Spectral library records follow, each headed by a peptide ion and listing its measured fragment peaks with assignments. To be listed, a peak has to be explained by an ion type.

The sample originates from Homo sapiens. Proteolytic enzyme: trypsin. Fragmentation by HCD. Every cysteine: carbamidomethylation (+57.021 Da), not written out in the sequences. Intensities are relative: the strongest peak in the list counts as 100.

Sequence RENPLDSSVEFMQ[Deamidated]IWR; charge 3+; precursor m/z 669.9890
120.081	36	Imm-F
175.118	27	y1
229.118	12	internal LD
249.126	22	b4^2+
261.089	10	internal MQ[Deamidated]
305.668	24	b5^2+
326.169	19	internal PLD
344.171	11	y2-NH3
361.197	49	y2
363.181	27	b6^2+
400.192	78	b3
441.210	14	b8-H2O^2+
474.281	44	y3
490.739	11	b9-H2O^2+
603.323	74	y4
610.328	37	b5
725.354	59	b6
734.362	71	y5
794.373	16	b7-H2O
812.387	15	b7
871.424	11	a8
899.418	58	b8
970.492	16	a9
992.464	14	y7-H2O
998.485	32	b9
1010.474	100	y7
1109.540	21	y8
1127.528	55	b10
1274.595	12	b11
Certainty: 99%